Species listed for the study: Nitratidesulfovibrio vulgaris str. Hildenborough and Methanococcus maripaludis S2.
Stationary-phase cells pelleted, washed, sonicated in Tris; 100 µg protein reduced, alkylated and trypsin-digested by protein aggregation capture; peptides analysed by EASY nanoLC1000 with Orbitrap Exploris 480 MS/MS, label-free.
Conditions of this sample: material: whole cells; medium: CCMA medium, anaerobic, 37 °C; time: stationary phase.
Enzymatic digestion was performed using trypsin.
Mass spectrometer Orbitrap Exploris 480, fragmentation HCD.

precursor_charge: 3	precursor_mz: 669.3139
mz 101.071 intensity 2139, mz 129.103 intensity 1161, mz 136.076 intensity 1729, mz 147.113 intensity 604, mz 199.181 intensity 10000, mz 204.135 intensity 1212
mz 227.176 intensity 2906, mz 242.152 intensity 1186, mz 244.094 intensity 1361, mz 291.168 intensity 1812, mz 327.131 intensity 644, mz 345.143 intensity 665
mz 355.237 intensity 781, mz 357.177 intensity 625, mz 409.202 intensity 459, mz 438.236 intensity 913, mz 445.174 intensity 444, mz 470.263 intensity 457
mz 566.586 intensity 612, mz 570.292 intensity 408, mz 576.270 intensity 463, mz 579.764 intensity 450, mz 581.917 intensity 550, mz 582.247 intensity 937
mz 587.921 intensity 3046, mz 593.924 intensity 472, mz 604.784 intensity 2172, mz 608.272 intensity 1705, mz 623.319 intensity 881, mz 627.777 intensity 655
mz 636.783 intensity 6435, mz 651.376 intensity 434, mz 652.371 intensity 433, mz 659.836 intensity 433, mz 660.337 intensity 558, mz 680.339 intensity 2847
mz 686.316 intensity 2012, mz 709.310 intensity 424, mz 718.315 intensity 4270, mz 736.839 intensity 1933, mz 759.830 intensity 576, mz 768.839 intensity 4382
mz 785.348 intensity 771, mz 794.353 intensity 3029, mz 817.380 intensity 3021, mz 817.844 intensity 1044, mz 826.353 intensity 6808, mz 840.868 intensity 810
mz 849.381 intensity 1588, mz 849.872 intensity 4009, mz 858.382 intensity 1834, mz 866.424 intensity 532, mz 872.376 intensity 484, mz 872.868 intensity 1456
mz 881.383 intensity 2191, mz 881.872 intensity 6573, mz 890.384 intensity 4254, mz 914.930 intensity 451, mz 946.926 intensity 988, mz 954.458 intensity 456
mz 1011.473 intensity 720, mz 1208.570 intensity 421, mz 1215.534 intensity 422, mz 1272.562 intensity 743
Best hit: IIQDTYGGM(ox)GHHGGGAFSGK
Chance of being right: 99%
Not ruled out: nothing close
Mods: oxidation on M9; Molecular formula: C86H128N26O28S; Precursor error: +4.3 ppm; Matched intensity: 86%; Backbone bonds with an ion: 17 of 19; From protein: S-adenosylmethionine synthase (metK, Q729A3); Position in protein: 253-272; Organism: Nitratidesulfovibrio vulgaris; Neutral mass: 2004.920 Da
Fragment annotation: y1 +K 147.11 | y2 +G 204.14 | y3 +S 291.17 | y4 +F 438.24 | y7 +GGA 623.32 | y8 +G 680.34 | y9++ +H 409.20 | y10 +H 954.46 | y11 +G 1011.47 | y12++ +M(ox) 579.76 | y13 +G 1215.53 | y13++ 608.27 | y14 +G 1272.56 | y14++ 636.78 | y15++ +Y 718.32 | y16++ +T 768.84 | y17++ +D 826.35 | y18++ +Q 890.38 | y18+++ 593.92 | y19++ +I 946.93 | b2 +II 227.18 | b3 +Q 355.24 | b4 +D 470.26 | b17++ 858.38 | y1-H2O 129.10 | y13-CH4SO++ 576.27 | y14-CH4SO++ 604.78 | y14-H2O++ 627.78 | y15-CH4SO++ 686.32 | y15-H2O++ 709.31 | y16-CH4SO++ 736.84 | y16-H2O++ 759.83 | y17-CH4SO++ 794.35 | y17-NH3++ 817.84 | y18-H2O++ 881.38 | y18-NH3++ 881.87 | y19-CH4SO++ 914.93 | b17-H2O++ 849.38 | b17-NH3++ 849.87 | a2 199.18 | int IQ 242.15 | int QD 244.09 | int QDT-H2O 327.13 | int QDT 345.14 | int IQD 357.18 | imm(Q) 101.07 | imm(Y) 136.08